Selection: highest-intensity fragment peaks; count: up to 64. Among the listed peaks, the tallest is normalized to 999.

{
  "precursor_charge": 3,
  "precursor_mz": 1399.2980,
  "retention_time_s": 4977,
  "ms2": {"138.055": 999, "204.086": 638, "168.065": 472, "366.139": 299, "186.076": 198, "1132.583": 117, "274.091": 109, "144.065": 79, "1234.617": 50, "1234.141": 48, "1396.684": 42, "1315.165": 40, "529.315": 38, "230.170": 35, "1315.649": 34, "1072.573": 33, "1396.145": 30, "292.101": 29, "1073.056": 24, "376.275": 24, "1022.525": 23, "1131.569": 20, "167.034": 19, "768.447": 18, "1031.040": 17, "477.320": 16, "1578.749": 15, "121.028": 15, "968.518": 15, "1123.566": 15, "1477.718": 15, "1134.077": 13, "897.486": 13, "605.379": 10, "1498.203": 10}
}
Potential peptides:
* (+229.16)-ALDNSSLYAEYQTK(+229.16) with an N-glycan of about 2134 Da, composition not settled, taking the precursor as the M+1 isotope peak, 90%
Peaks accounted for: 138.055 = oxonium HexNAc fragment, 144.065 = oxonium HexNAc fragment, 168.065 = oxonium HexNAc-2H2O, 186.076 = oxonium HexNAc-H2O, 204.086 = oxonium HexNAc, 230.170 = cleaved tag, 366.139 = oxonium HexHexNAc, 376.275 = y1, 477.320 = y2, 529.315 = b3, 605.379 = y3, 768.447 = y4, 897.486 = y5, 968.518 = y6, 1031.040 = Y0²⁺, 1131.569 = y7, 1132.583 = Y1²⁺, 1234.141 = Y2²⁺, 1315.165 = Y3²⁺

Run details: The sample comes from Equus caballus. The sample: material: saliva; mixed conditions: acute abdominal disease and healthy horses with pooled internal standard. Cleaved with trypsin. Instrument = Q Exactive Plus.